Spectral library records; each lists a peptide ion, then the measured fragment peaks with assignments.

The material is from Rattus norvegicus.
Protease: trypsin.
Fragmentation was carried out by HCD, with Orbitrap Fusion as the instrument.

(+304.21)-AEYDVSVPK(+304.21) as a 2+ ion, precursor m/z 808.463
<pre>
173.499 : 8
175.119 : 2
179.170 : 2
230.170 : 15
232.177 : 3
233.180 : 6
305.214 : 13 (intact tag)
348.257 : 5 (a1)
376.251 : 15 (b1)
387.237 : 2
388.234 : 2
388.288 : 7
393.254 : 2
394.254 : 2
408.139 : 2 (internal EYD)
420.241 : 1
451.320 : 13 (y1)
461.304 : 1
477.299 : 2 (a2)
505.294 : 16 (b2)
514.781 : 1
537.749 : 4
547.369 : 2
548.372 : 100 (y2)
552.368 : 2
560.260 : 1
584.247 : 1
598.387 : 1
602.270 : 4
602.772 : 5
616.268 : 5
623.405 : 2
640.363 : 2 (a3)
647.441 : 8 (y3)
648.267 : 2
648.768 : 5
666.303 : 2
668.358 : 6 (b3)
678.326 : 2
734.473 : 8 (y4)
738.431 : 3
783.384 : 35 (b4)
833.541 : 6 (y5)
851.513 : 1
854.458 : 2 (a5)
882.452 : 18 (b5)
936.413 : 2
941.489 : 2 (a6)
948.568 : 2 (y6)
951.474 : 15 (b6-H2O)
953.441 : 1
964.600 : 1
969.484 : 25 (b6)
1022.548 : 2
1040.558 : 3 (a7)
1050.542 : 17 (b7-H2O)
1068.552 : 8 (b7)
1111.631 : 1 (y7)
1454.783 : 3
1455.781 : 3
1458.791 : 2
1459.792 : 4
1460.796 : 4
1461.800 : 4
</pre>
Confidence in the match: very high, 99%

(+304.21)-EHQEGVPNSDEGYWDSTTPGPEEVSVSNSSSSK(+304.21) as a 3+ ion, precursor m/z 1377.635
<pre>
138.055 : 100
159.092 : 6 (immonium W)
168.066 : 27
173.498 : 74
173.503 : 22
186.076 : 22
204.087 : 58
212.103 : 7 (internal PN)
227.103 : 15 (internal PE)
230.170 : 10
274.092 : 9
284.124 : 9 (internal GPE)
305.214 : 11 (intact tag)
316.103 : 13
335.171 : 13
353.181 : 8 (internal TPGP)
355.331 : 6
356.145 : 13 (internal PEE)
366.140 : 22
381.177 : 19 (internal PGPE)
413.254 : 7
414.162 : 12 (internal PNSD)
434.257 : 22 (b1)
443.223 : 6 (b5²⁺)
451.320 : 29 (y1)
464.214 : 15
492.208 : 9
492.758 : 13 (b6²⁺)
510.220 : 17 (internal PGPEE)
538.352 : 15 (y2)
543.204 : 7 (internal PNSDE)
543.321 : 8 (a2)
571.316 : 18 (b2)
600.224 : 11 (internal PNSDEG)
609.287 : 11 (internal PGPEEV)
625.385 : 17 (y3)
644.919 : 6
699.375 : 14 (b3)
712.415 : 13 (y4)
735.293 : 10
746.260 : 7
783.856 : 6 (b12-NH3²⁺)
788.495 : 7
792.367 : 15 (b12²⁺)
799.447 : 23 (y5)
820.918 : 6 (y13²⁺)
828.417 : 21 (b4)
860.401 : 8
873.897 : 9 (b13²⁺)
885.438 : 47 (b5)
888.949 : 9 (y15-H2O²⁺)
897.955 : 28 (y15²⁺)
913.490 : 18 (y6)
939.480 : 6 (y16-H2O²⁺)
956.511 : 35 (a6)
983.507 : 7
984.506 : 80 (b6)
1000.523 : 47 (y7)
1043.580 : 25
1099.588 : 7 (y8)
1100.651 : 9
1186.625 : 15 (y9)
1282.697 : 21
1794.903 : 6 (y15)
</pre>
Confidence in the match: high, 90%

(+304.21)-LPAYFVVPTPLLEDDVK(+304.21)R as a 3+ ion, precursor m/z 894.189
<pre>
120.081 : 17 (immonium F)
136.076 : 8 (immonium Y)
169.097 : 6
173.500 : 15
175.119 : 8 (y1)
197.128 : 3
230.170 : 12
232.177 : 4
233.180 : 5
248.194 : 10
251.204 : 4
305.214 : 24 (intact tag)
332.160 : 10 (internal PAY)
348.256 : 100
353.748 : 3 (y3²⁺)
366.213 : 3
366.267 : 18
375.229 : 4
390.303 : 14 (a1)
409.219 : 6
411.262 : 3 (y4²⁺)
418.298 : 54 (b1)
426.246 : 11
428.223 : 2
446.233 : 9
451.234 : 8
451.320 : 12
452.282 : 3
473.340 : 6
479.228 : 12 (internal PAYF)
501.335 : 11
550.302 : 3
578.297 : 7 (internal PAYFV)
586.388 : 17 (b3)
600.404 : 5
666.441 : 3
694.906 : 8 (y9²⁺)
706.488 : 6 (y3)
721.457 : 3 (a4)
749.451 : 22 (b4)
768.437 : 3
793.955 : 9 (y11²⁺)
794.458 : 11 (y11²⁺ isotope)
821.515 : 5 (y4)
840.477 : 3
843.990 : 3
876.467 : 9
885.527 : 3
896.519 : 16 (b5)
995.586 : 6 (b6)
1094.657 : 3 (b7)
1187.657 : 6
1188.661 : 8
1286.728 : 5
1388.804 : 5 (y9)
1483.849 : 5
1558.890 : 3
1586.904 : 18 (y11)
1626.920 : 9
1627.919 : 16
1630.931 : 10
1631.935 : 14
1632.937 : 17
1685.974 : 3 (y12)
</pre>
Confidence in the match: very high, 99%

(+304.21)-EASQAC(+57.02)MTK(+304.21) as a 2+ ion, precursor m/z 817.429
<pre>
173.150 : 5
173.498 : 5
230.170 : 39
232.177 : 11
233.180 : 16
248.194 : 5
305.214 : 28 (intact tag)
388.288 : 10
405.259 : 5
406.262 : 18 (a1)
434.257 : 53 (b1)
451.320 : 53 (y1)
477.299 : 7 (a2)
505.294 : 23 (b2)
521.289 : 17
552.367 : 29 (y2)
564.332 : 4 (a3)
574.316 : 4 (b3-H2O)
592.326 : 19 (b3)
598.388 : 5
609.353 : 4
650.331 : 8
683.408 : 13 (y3)
692.389 : 9 (a4)
694.439 : 7
695.441 : 73
702.374 : 7 (b4-H2O)
707.353 : 12
720.385 : 28 (b4)
746.454 : 18
753.373 : 6
760.921 : 4
763.427 : 5 (a5)
769.425 : 18
769.926 : 100
791.422 : 25 (b5)
800.423 : 5
808.920 : 4 (prec-NH3²⁺)
843.439 : 18 (y4)
844.412 : 34
860.443 : 6
889.521 : 7
914.475 : 19 (y5)
923.457 : 7 (a6)
951.452 : 26 (b6)
1018.562 : 7
1054.496 : 5 (a7)
1082.492 : 10 (b7)
1129.566 : 8 (y7)
1183.539 : 9 (b8)
1200.604 : 9 (y8)
1329.647 : 6
1377.709 : 11
1378.709 : 15
1380.717 : 8
1381.719 : 12
1382.723 : 13
1383.727 : 19
1404.686 : 5
1456.700 : 6
1472.717 : 9
1473.717 : 23
1476.726 : 18
1477.730 : 25
</pre>
Confidence in the match: very high, 99%

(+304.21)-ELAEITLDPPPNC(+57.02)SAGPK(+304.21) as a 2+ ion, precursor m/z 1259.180
<pre>
173.497 : 11
173.502 : 13
230.170 : 18
233.180 : 4
305.214 : 14 (intact tag)
370.120 : 4
372.132 : 4 (internal PNC(+57.02))
388.288 : 10
406.209 : 4 (internal PPPN)
406.262 : 8 (a1)
407.547 : 3
423.235 : 4
434.257 : 66 (b1)
451.320 : 18 (y1)
519.346 : 10 (a2)
547.341 : 44 (b2)
548.372 : 45 (y2)
557.915 : 4
605.394 : 59 (y3)
616.324 : 12 (y9²⁺)
618.378 : 46 (b3)
627.255 : 4 (internal PPNC(+57.02)SA)
664.850 : 12 (y10²⁺)
676.431 : 24 (y4)
684.276 : 5
696.312 : 6
719.426 : 11 (a4)
724.308 : 6
746.418 : 5
747.420 : 87 (b4)
763.463 : 9 (y5)
781.328 : 5
827.419 : 4
832.510 : 5 (a5)
860.504 : 36 (b5)
872.427 : 4
882.458 : 4
917.522 : 7
923.493 : 13 (y6)
935.495 : 9
943.541 : 15 (b6-H2O)
961.551 : 31 (b6)
1000.510 : 4
1024.485 : 5
1056.626 : 9 (b7-H2O)
1072.503 : 4
1074.640 : 5 (b7)
1075.638 : 5 (b7 isotope)
1134.588 : 34 (y8)
1141.273 : 3
1153.646 : 5
1168.556 : 10
1171.655 : 10 (b8-H2O)
1172.569 : 6
1174.576 : 6
1189.661 : 72 (b8)
1231.641 : 49 (y9)
1311.673 : 4 (y10-NH3)
1328.694 : 100 (y10)
1443.724 : 4 (y11)
1497.084 : 4
1730.649 : 4
1733.757 : 3
1835.094 : 4
</pre>
Confidence in the match: very high, 99%

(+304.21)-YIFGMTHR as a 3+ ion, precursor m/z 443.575
<pre>
120.081 : 100 (immonium F)
136.076 : 8 (immonium Y)
155.093 : 3
156.077 : 3
156.592 : 2 (y2²⁺)
157.108 : 2 (y1-H2O)
158.092 : 5 (y1-NH3)
161.074 : 2
167.093 : 2
173.499 : 3
175.119 : 32 (y1)
177.102 : 2 (internal FG-CO)
193.108 : 1
195.088 : 3
205.097 : 2 (internal FG)
207.116 : 2 (y3²⁺)
211.119 : 3 (internal TH-CO)
220.645 : 3
221.103 : 1 (internal TH-H2O)
222.087 : 1
230.170 : 4
233.180 : 2
234.135 : 1
239.114 : 9 (internal TH)
248.194 : 3
251.204 : 2
252.145 : 7
277.141 : 2
278.125 : 3
290.170 : 2
295.151 : 10 (y2-NH3)
304.211 : 1
304.230 : 3
305.214 : 26 (intact tag)
312.178 : 9 (y2)
323.225 : 8
353.193 : 1
360.199 : 5
369.199 : 2
378.267 : 2
381.170 : 2
396.199 : 5 (y3-NH3)
399.181 : 3
409.165 : 1
413.225 : 18 (y3)
414.279 : 2
414.573 : 2
423.906 : 3
427.176 : 2 (internal GMTH)
440.283 : 38 (a1)
451.320 : 10
467.275 : 3
468.278 : 100 (b1)
541.255 : 2
544.266 : 7 (y4)
553.367 : 9 (a2)
557.261 : 2
581.362 : 26 (b2)
584.261 : 5 (y5-NH3)
601.287 : 37 (y5)
728.429 : 2 (b3)
731.329 : 2 (y6-NH3)
748.356 : 13 (y6)
785.451 : 3 (b4)
</pre>
Confidence in the match: very high, 99%